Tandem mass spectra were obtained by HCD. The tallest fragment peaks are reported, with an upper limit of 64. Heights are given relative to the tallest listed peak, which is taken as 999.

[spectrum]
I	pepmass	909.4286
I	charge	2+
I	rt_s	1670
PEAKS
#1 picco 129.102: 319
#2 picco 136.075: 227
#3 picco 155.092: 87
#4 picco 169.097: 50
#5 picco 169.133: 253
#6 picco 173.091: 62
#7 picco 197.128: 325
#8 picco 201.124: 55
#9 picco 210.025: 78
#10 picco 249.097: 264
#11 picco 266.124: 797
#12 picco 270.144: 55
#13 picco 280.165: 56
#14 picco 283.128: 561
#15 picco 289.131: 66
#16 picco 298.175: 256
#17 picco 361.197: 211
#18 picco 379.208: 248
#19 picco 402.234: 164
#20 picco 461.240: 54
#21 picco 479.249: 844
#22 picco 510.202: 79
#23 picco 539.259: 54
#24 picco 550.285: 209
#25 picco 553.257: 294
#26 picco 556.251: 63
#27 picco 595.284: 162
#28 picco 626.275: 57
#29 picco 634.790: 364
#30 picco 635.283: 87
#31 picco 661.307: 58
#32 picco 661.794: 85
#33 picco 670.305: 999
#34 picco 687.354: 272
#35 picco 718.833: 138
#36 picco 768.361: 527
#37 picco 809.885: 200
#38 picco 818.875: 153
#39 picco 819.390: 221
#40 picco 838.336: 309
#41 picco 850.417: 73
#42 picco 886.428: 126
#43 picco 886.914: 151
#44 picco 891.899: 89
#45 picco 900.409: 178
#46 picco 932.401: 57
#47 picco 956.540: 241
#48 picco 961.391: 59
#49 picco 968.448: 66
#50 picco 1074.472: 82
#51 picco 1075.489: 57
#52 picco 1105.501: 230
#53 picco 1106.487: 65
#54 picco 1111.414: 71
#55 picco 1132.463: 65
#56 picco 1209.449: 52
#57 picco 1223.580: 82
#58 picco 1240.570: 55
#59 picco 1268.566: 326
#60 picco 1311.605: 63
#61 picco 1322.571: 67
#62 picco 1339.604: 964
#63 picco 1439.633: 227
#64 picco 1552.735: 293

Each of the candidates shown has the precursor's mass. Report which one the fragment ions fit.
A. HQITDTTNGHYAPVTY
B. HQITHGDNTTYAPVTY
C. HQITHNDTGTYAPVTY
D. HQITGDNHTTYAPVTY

It is A, HQITDTTNGHYAPVTY.

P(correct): 99%
What each peak is: 670.305 -> b12^2 | 1339.604 -> b12 | 479.249 -> y4 | 266.124 -> b2 | 283.128 -> y2 | 768.361 -> b14^2 | 634.790 -> b11^2 | 1268.566 -> b11 | 197.128 -> int PV | 553.257 -> b10^2 | 1552.735 -> y14 | 249.097 -> b2-17 | 298.175 -> int PVT | 169.133 -> int PV-28 | 379.208 -> b3 | 1105.501 -> b10 | 136.075 -> imm(Y) | 1439.633 -> y13 | 361.197 -> b3-18 | 550.285 -> y5 | 809.885 -> b15-18^2 | 900.409 -> p-18^2 | 595.284 -> b5 | 818.875 -> b15^2 | 718.833 -> b13^2 | 661.794 -> b12-17^2 | 1223.580 -> y11 | 850.417 -> y7 | 1322.571 -> b12-17 | 968.448 -> b9 | 1311.605 -> a12 | 661.307 -> b12-18^2 | 626.275 -> b11-17^2 | 280.165 -> int PVT-18 | 201.124 -> int VT | 1240.570 -> a11 | 461.240 -> y4-18 | 169.097 -> int AP